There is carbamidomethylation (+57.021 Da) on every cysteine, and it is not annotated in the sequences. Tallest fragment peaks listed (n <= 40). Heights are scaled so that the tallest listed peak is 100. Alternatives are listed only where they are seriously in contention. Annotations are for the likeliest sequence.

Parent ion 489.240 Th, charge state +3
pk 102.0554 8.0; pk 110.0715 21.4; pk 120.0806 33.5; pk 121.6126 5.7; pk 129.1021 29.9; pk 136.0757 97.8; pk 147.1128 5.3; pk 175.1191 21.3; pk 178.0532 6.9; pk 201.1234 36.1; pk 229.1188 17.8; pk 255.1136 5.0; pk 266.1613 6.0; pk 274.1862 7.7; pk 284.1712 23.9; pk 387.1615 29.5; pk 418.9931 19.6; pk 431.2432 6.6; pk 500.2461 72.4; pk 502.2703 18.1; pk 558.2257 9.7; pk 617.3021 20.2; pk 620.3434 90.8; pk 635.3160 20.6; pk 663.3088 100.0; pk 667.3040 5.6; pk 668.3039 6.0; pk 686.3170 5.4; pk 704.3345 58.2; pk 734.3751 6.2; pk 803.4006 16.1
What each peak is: imm H (110.0715) | imm F (120.0806) | y1-H2O (129.1021) | imm Y (136.0757) | y1 (147.1128) | int(DL-CO) (201.1234) | int(DL) (229.1188) | y2-H2O (266.1613) | y2 (284.1712) | b3 (387.1615) | y3 (431.2432) | b4 (500.2461) | y4 (502.2703) | y5 (617.3021) | a5 (635.3160) | b5 (663.3088) | y6-H2O (686.3170) | y6 (704.3345) | y7 (803.4006)
Candidate: RDDLYVSDAFHK, 0.99
Modified residues: none; Theoretical neutral mass: 1464.6997 Da; Intensity explained: 76%; Neutral mass: 1464.698 Da; Specificity: one end was not made by the enzyme; Order not shown by the fragments: R1-D3

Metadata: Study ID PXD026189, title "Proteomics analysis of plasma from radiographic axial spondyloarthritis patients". Organism of origin: Homo sapiens. Recorded for this sample: material: depleted plasma; treatment: adalimumab; clinical group: axial spondyloarthritis, responder. The protease here was trypsin. Analysis was carried out on Q Exactive HF.